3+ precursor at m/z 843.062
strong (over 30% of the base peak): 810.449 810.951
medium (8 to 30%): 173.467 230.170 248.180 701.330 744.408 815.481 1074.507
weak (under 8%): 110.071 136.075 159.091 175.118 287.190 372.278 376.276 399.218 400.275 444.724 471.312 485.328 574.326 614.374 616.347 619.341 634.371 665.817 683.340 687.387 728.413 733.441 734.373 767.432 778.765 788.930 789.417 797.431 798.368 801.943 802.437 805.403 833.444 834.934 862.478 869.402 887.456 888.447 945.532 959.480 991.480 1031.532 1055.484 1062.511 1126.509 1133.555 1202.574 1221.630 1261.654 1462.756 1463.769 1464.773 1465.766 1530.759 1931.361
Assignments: 376.276 is y1, 683.340 is y3, 798.368 is y4, 869.402 is y5, 1055.484 is y6, 485.328 is b3, 614.374 is b4, 728.413 is b5, 888.447 is b6, 959.480 is b7, 1074.507 is b8, 1202.574 is b9, 619.341 is y3-64, 734.373 is y4-64, 805.403 is y5-64, 991.480 is y6-64, 1133.555 is y8-64, 159.091 is immonium W, 230.170 is tag ion
Putative IDs: {"[TMT6plex]-AALENC[Carbamidomethyl]ADQQAAWADC[Carbamidomethyl]M[Oxidation]K[TMT6plex]": "90%"}
PTMs: a TMT 6/10/11-plex tag on the N-terminus, carbamidomethylation on C6, carbamidomethylation on C16, oxidation on M17 and a TMT 6/10/11-plex tag on K18 | Chemical formula: C99[13C]8H169N27[15N]2O35S3 | Share of listed intensity explained: 23% | Backbone bonds with an ion: 12 of 17 | Measured neutral mass: 2526.164 Da | Residues the ladder does not order: A1-L3, Q10-A12, C16-M17

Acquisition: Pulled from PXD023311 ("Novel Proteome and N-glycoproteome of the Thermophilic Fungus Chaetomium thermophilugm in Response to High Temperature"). Species sampled: Thermochaetoides thermophila. Experimental condition: strain: CGMCC 3.17990; material: mycelium; medium: CCM medium; time: 3 days growth; temperature: 30, 50 and 55 °C mixed in one TMT set; fraction: 9. The proteins were cleaved with trypsin. Instrument used: Q Exactive Plus. Fragmentation used: HCD.